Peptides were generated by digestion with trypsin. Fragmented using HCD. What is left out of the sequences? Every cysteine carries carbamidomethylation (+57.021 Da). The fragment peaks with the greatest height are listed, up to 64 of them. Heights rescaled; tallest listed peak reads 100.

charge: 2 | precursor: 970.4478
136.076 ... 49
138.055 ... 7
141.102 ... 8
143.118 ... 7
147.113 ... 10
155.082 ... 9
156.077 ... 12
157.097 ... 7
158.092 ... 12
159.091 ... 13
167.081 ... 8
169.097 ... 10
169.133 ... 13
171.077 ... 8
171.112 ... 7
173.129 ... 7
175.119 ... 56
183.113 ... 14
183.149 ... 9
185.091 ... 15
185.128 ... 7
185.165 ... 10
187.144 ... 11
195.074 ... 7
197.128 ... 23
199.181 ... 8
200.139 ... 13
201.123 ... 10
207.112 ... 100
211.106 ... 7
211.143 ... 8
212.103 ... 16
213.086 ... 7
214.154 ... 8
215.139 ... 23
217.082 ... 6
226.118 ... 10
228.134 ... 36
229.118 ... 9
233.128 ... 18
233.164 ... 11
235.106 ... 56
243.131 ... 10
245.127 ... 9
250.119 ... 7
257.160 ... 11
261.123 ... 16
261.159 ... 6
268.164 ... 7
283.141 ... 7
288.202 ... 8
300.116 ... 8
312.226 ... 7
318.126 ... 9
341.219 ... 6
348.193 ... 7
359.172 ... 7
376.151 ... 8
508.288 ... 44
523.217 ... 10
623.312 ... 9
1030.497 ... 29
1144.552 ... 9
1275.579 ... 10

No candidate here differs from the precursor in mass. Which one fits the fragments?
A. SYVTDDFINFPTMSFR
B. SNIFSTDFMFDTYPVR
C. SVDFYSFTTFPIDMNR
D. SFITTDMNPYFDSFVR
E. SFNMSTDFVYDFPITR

SFITTDMNPYFDSFVR, listed as D. In terms of matched b and y ions, the counts are 1 for A, 1 for B, 1 for C, 8 for D and 2 for E.

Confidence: very high
Peaks accounted for:
- 136.076: Y immonium
- 158.092: y1-NH3
- 175.119: y1
- 187.144: internal IT-CO
- 197.128: internal IT-H2O
- 207.112: a2
- 212.103: internal NP
- 215.139: internal IT
- 217.082: internal TD
- 233.128: internal PY-CO
- 233.164: internal FI-CO
- 235.106: b2
- 257.160: y2-NH3
- 261.123: internal PY
- 261.159: internal FI
- 348.193: b3
- 508.288: y4
- 523.217: internal PYFD
- 623.312: y5
- 1030.497: y8
- 1144.552: y9
- 1275.579: y10